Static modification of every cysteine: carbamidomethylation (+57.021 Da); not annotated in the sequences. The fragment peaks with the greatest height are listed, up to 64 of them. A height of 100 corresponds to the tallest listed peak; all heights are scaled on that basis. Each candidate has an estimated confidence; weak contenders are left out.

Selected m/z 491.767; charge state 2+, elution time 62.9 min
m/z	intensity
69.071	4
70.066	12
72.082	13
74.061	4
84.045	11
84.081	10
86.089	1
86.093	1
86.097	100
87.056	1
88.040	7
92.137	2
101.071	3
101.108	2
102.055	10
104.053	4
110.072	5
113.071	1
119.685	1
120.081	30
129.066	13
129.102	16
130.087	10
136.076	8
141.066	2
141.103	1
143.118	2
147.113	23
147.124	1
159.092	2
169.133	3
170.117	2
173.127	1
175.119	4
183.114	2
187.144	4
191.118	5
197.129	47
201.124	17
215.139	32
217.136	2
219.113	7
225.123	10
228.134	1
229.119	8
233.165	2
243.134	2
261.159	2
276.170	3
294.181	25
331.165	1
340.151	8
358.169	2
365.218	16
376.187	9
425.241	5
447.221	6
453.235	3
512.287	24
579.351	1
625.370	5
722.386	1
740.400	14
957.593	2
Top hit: EIDIFAFK - 0.99
Modifications: none; Chemical formula: C48H71N9O13; Calculated monoisotopic mass: 981.5171 Da; Neutral mass: 981.519 Da; Residues whose order the peaks leave open: E1-I2
Annotation: 84.045 imm. E-H2O | 84.081 imm. K-NH3 | 86.097 imm. L/I | 88.040 imm. D | 101.108 imm. K | 102.055 a1 | 120.081 imm. F | 129.102 y1-H2O | 130.087 y1-NH3 | 147.113 y1 | 191.118 int. FA-CO | 201.124 int. ID-CO | 215.139 a2 | 219.113 int. FA | 225.123 b2-H2O | 229.119 int. ID | 233.165 int. IF-CO | 243.134 b2 | 261.159 int. IF | 276.170 y2-H2O | 294.181 y2 | 340.151 b3-H2O | 365.218 y3 | 376.187 int. DIF | 447.221 int. DIFA | 453.235 b4-H2O | 512.287 y4 | 625.370 y5 | 722.386 y6-H2O | 740.400 y6

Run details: The peptides come from proteins digested with trypsin. Fragmented using HCD.